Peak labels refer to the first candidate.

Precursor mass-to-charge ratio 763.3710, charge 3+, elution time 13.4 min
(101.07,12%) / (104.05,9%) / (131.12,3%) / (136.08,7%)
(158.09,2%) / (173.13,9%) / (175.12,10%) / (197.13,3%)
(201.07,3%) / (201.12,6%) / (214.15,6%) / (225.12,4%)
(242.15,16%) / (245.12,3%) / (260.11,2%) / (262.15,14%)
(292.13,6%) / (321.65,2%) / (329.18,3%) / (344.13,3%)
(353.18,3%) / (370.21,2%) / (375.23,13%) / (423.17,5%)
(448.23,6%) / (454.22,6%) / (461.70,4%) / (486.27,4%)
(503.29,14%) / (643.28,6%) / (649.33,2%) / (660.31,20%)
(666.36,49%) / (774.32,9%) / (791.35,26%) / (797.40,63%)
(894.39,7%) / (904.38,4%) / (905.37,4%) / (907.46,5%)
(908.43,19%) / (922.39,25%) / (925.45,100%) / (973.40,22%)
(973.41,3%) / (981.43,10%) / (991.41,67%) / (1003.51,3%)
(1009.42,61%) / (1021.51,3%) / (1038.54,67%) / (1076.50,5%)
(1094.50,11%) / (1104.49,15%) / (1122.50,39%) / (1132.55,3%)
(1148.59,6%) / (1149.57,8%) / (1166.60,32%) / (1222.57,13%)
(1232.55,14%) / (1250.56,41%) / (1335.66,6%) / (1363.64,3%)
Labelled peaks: 175.12 y1 +R, 262.15 y2 +S, 375.23 y3 +L, 503.29 y4 +Q, 666.36 y5 +Y, 797.40 y6 +M, 925.45 y7 +Q, 1038.54 y8 +I, 1166.60 y9 +Q, 292.13 b2 +QY, 448.23 b3 +R, 660.31 b5 +PD, 791.35 b6 +M, 922.39 b7 +M, 461.70 b7^2, 1009.42 b8 +S, 1122.50 b9 +L, 1250.56 b10 +Q, 1363.64 b11 +I, 158.09 y1-NH3, 245.12 y2-NH3, 486.27 y4-NH3, 649.33 y5-NH3, 908.43 y7-NH3, 454.22 y7-H2O^2, 1021.51 y8-NH3, 1148.59 y9-H2O, 1149.57 y9-NH3, 643.28 b5-NH3, 321.65 b5-H2O^2, 774.32 b6-NH3, 904.38 b7-H2O, 905.37 b7-NH3, 991.41 b8-H2O, 1104.49 b9-H2O, 1232.55 b10-H2O, 101.07 a1, 894.39 a7, 981.43 a8, 1222.57 a10, 1335.66 a11, 173.13 int. SL-CO, 201.12 int. SL, 214.15 int. LQ-CO, 242.15 int. LQ, 260.11 int. QM, 329.18 int. SLQ, 344.13 int. PDM, 370.21 int. QIQ, 423.17 int. QMY, 104.05 M immonium, 136.08 Y immonium
Proposed sequence: QYRPDMMSLQIQMYQLSR
Chance of being right: 99%
Alternative assignments: none in contention
Mods: none | Elemental formula: C98H158N28O29S3 | Error: +0.0 ppm | Explained intensity: 93% | Bond coverage: 15 of 17 | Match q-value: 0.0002 | Neutral mass: 2287.091 Da | Residues whose order the peaks leave open: Q1-Y2, P4-D5

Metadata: Digestion: trypsin. The instrument in this experiment was Orbitrap Fusion Lumos.